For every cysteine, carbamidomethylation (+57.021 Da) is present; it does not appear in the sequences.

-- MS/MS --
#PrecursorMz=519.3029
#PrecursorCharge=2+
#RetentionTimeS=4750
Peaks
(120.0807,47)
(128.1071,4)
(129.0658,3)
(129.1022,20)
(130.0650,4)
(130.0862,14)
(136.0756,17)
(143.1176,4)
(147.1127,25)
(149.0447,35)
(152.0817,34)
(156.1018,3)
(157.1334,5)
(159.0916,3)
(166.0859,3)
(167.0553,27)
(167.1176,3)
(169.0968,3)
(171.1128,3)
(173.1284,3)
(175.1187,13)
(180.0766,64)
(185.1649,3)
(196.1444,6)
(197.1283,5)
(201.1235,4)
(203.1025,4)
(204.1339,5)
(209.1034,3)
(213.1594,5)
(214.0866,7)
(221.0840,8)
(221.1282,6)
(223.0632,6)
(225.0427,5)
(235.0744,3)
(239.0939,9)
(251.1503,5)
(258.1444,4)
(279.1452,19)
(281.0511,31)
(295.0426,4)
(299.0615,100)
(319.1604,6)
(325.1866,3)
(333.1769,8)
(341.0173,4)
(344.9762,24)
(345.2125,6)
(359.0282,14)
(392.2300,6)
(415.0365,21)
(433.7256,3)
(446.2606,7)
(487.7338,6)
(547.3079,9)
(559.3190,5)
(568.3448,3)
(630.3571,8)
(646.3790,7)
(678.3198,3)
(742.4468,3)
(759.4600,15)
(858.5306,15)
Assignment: (ac)-HVLVTLGEK, probability 90%
Modified residues: acetylation on the N-terminus | Monoisotopic mass: 1036.5917 Da | Precursor error: -0.4 ppm | Backbone bonds with an ion: 7 of 8 | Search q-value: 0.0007 | Species: Homo sapiens | Observed mass: 1036.591 Da | Order not shown by the fragments: G7-E8
What each peak is: 129.10 y1-18, 130.09 y1-17, 147.11 y1, 152.08 a1, 180.08 b1, 251.15 a2, 258.14 y2-18, 279.15 b2, 333.18 y3, 392.23 b3, 446.26 y4, 547.31 y5, 646.38 y6, 759.46 y7, 858.53 y8

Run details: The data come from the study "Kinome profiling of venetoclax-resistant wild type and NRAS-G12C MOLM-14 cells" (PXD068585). Sampled organism(s): Homo sapiens. The sample: strain: MOLM-14; material: cells; genotype: NRAS G12C; extract: multiplexed kinase inhibitor bead enrichment. Digestion: trypsin. Spectra were acquired by HCD fragmentation; the instrument was Q Exactive HF.